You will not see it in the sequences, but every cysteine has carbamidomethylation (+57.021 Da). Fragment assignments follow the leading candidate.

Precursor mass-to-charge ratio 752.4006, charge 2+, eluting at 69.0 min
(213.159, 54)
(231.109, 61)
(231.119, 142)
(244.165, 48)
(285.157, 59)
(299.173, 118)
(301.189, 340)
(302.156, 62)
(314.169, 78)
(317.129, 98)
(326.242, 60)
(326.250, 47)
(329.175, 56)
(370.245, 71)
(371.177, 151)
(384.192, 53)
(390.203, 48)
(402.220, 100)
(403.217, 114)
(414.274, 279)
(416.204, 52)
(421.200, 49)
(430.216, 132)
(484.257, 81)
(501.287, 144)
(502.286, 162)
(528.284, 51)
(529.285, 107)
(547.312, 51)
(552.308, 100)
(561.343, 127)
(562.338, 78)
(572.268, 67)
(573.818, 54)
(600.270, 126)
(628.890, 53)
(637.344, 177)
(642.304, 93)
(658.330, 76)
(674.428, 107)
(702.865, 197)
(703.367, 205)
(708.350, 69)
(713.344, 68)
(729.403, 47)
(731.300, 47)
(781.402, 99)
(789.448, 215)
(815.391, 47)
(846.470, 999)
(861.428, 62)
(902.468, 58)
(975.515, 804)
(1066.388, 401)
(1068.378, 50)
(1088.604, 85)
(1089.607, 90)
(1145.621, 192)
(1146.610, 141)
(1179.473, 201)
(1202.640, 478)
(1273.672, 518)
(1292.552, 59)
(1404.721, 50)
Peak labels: y(2) +PK = 244.165, y(3) +G = 301.189, y(4) +I = 414.274, y(5) +F = 561.343, y(6) +I = 674.428, y(7) +D = 789.448, y(8) +G = 846.470, y(9) +E = 975.515, y(10) +L = 1088.604, y(11) +G = 1145.621, y(12) +G = 1202.640, y(13) +A = 1273.672, y(13)^2+ = 637.344, y(14) +M = 1404.721, y(14)^2+ = 702.865, b(2) +VM = 231.119, b(3) +A = 302.156, b(5) +GG = 416.204, b(6) +L = 529.285, b(7) +E = 658.330, a(6) = 501.287, internal AGGL = 299.173, internal MAGG = 317.129, y(14)^2+ iso1 = 703.367, y(10) iso1 = 1089.607
Rank 1: VMAGGLEGDIFIGPK
Match probability: 99%
Modifications: none | Elemental formula: C68H110N16O20S | Theoretical neutral mass: 1502.7803 Da | Share of listed intensity explained: 63% | Source protein: Uncharacterized protein (EDS130_LOCUS31993, A0A815FE77) | Residues: 47-61 | Measured neutral mass: 1502.787 Da | Residues whose order the peaks leave open: P14-K15

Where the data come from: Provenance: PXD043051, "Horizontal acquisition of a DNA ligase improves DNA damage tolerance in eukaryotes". Sample from Adineta vaga. The sample: material: whole animal soluble protein extract. Protein digestion was performed with trypsin. Mass spectrometer used: timsTOF Pro.